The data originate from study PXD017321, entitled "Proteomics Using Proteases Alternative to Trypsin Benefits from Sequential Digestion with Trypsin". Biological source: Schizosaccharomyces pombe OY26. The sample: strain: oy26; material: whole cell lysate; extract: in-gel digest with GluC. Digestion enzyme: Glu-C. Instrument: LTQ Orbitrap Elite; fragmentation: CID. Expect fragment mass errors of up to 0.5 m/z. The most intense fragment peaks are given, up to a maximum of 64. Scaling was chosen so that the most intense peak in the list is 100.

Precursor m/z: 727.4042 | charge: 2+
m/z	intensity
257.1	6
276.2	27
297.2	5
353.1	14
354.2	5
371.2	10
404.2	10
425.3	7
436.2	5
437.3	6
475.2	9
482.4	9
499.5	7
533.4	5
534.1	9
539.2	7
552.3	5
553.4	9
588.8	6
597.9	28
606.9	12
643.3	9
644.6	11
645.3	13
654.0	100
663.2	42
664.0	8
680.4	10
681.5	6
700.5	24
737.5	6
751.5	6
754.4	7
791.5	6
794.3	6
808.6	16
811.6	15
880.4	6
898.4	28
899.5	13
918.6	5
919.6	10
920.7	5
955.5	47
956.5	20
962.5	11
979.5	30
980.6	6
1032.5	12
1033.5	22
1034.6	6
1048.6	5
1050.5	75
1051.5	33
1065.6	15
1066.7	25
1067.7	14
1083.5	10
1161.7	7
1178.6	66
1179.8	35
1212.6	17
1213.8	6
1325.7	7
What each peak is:
* 276.2 = y2
* 404.2 = y3
* 475.2 = y4
* 643.3 = y6
* 700.5 = y7
* 898.4 = y9
* 955.5 = y10
* 1083.5 = y11
* 1212.6 = y12
* 606.9 = y12++
* 1325.7 = y13
* 663.2 = y13++
* 371.2 = b3
* 754.4 = b7
* 979.5 = b10
* 1050.5 = b11
* 1178.6 = b12
* 654.0 = b13++
* 1065.6 = y11-H2O
* 597.9 = y12-H2O++
* 353.1 = b3-H2O
* 539.2 = b5-NH3
* 737.5 = b7-NH3
* 794.3 = b8-NH3
* 962.5 = b10-NH3
* 1032.5 = b11-H2O
* 1033.5 = b11-NH3
* 1161.7 = b12-NH3
* 899.5 = y9 isotope
* 956.5 = y10 isotope
* 980.6 = b10 isotope
* 1034.6 = b11-NH3 isotope
* 1051.5 = b11 isotope
* 1179.8 = b12 isotope
ID: KLEQGPTGPAAKKE
Assignment confidence: 99%
Close rivals: -
PTMs: none
Formula: C63H108N18O21
Monoisotopic mass: 1452.7936 Da
Precursor error: +0.1 ppm
Explained intensity: 76%
Bond coverage: 11 of 13
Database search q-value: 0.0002
Protein: FK506-binding protein 39 kDa (fkbp39, O74191)
Location: 225-238
Organism: Schizosaccharomyces pombe